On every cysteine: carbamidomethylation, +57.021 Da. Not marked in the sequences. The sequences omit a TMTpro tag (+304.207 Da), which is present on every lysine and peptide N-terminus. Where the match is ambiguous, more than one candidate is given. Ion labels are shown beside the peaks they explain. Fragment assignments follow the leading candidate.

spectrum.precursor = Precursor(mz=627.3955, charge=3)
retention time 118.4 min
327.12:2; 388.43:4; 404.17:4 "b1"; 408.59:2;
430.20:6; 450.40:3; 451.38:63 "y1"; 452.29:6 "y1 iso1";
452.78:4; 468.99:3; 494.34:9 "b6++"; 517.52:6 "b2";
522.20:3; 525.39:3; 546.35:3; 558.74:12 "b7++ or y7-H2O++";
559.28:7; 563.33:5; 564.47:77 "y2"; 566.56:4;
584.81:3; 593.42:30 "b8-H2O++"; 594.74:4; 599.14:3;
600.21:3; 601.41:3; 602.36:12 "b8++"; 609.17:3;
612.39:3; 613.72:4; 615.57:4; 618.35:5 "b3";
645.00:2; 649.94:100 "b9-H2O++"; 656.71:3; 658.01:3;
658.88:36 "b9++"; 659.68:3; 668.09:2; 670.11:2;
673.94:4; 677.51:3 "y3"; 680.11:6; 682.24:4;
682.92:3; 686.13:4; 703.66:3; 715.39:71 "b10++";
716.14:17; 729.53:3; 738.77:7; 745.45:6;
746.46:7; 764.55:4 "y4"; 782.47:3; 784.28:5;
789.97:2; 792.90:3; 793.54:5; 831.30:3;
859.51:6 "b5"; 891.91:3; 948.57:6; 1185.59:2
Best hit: VLTQLQESLLK
Confidence: firm, 99%
Elemental formula: C73[13C]14H152N16[15N]4O24 | Monoisotopic mass: 1879.1639 Da | Share of listed intensity explained: 70% | Bond coverage: 9 of 10 | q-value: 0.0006 | Source protein: S-arrestin (Sag, P20443) | Species: Mus musculus | Peptide ends: one end was not made by the enzyme | Residues whose order the peaks leave open: Q4-L5

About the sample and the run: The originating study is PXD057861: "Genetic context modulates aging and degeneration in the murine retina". The sample originates from Mus musculus. The sample: material: retina; mixed conditions: nine mouse strains at 4, 12 and 18 months, both sexes, plus pooled carrier channel. Protease: trypsin. Tandem mass spectra were obtained on Orbitrap Eclipse by means of CID fragmentation. Low-resolution MS/MS; allow 0.5 m/z on fragment masses.